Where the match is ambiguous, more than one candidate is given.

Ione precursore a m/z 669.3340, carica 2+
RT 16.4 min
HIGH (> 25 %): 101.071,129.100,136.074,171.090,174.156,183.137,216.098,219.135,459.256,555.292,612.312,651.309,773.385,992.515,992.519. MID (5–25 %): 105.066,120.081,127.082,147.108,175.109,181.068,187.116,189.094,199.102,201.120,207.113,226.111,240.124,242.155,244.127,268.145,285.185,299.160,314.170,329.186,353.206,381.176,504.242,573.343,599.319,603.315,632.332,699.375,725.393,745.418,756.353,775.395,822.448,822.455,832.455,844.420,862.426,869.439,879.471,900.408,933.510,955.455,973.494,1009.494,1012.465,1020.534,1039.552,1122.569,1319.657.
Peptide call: SQIFSTAVDNQK - 90%
Elemental formula: C57H92N16O21
Monoisotopic mass: 1336.6623 Da
Precursor error: -6.6 ppm
Share of listed intensity explained: 17%
Observed mass: 1336.653 Da
Assignments:
mz,ion
101.071,imm. Q
120.081,imm. F
216.098,b2
504.242,y4
603.315,y5
775.395,y7
844.420,y8-18
862.426,y8
1009.494,y9
1122.569,y10

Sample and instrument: Protein cleavage by trypsin.